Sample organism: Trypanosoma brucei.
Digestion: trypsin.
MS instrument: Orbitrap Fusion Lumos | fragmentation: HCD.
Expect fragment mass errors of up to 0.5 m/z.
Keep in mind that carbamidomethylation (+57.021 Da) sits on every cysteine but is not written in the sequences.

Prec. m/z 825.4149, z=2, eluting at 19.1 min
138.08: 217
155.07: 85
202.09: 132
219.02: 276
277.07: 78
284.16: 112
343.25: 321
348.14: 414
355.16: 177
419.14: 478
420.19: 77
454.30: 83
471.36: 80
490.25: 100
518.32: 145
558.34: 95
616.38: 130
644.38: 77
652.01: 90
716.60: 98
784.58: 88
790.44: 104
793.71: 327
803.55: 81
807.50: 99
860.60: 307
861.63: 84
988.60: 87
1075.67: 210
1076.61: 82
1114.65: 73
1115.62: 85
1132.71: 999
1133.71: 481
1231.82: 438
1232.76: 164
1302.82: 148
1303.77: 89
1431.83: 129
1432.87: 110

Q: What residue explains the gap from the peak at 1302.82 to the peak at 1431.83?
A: The two peaks differ by 129.01; this matches glutamate (E), residue mass 129.04.

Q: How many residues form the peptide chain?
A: The peptide has 17 residues.

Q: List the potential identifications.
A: AM(ox)EAVGSQGGSTSKPVK
Match confidence: 99%

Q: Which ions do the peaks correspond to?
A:
202.09 → b2-NH3
219.02 → b2
343.25 → y3
348.14 → b3
419.14 → b4
420.19 → b4 M+1
454.30 → y4-NH3
471.36 → y4
490.25 → a5
518.32 → b5
616.38 → y13^2
644.38 → b7-H2O
652.01 → y14^2
716.60 → y15^2
790.44 → b8
803.55 → y8
860.60 → y9
861.63 → y9 M+1
988.60 → y10
1075.67 → y11
1076.61 → y11 M+1
1114.65 → y12-H2O
1115.62 → y12-NH3
1132.71 → y12
1133.71 → y12 M+1
1231.82 → y13
1232.76 → y13 M+1
1302.82 → y14
1303.77 → y14 M+1
1431.83 → y15
1432.87 → y15 M+1